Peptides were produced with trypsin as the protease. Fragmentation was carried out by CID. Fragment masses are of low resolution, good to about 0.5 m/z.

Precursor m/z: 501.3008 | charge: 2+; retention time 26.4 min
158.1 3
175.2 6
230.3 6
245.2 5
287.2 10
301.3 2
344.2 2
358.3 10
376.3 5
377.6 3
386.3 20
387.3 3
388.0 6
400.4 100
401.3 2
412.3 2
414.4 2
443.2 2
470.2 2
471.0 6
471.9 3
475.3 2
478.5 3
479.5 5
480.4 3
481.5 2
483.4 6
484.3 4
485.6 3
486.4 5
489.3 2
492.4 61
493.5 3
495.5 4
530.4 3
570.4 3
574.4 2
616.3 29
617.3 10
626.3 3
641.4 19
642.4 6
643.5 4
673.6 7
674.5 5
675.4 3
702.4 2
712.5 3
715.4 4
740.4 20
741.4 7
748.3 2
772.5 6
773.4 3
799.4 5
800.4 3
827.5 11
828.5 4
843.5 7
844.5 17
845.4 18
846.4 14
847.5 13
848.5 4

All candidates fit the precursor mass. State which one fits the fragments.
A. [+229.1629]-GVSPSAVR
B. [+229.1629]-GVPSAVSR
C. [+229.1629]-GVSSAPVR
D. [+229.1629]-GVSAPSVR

The answer is [+229.1629]-GVPSAVSR, option B. Matched b and y ions by option: 8 for A, 11 for B, 7 for C and 8 for D.

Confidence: 0.99
Fragment matches: y1 (175.2), y6 (616.3), y7 (715.4), b1 (287.2), b2 (386.3), b3 (483.4), b4 (570.4), b5 (641.4), b6 (740.4), b7 (827.5), y2-NH3 (245.2), y3-NH3 (344.2), a2 (358.3), a6 (712.5), precursor-H2O²⁺ (492.4), b2+i (387.3), y6+i (617.3), b5+i (642.4), b6+i (741.4), b7+i (828.5)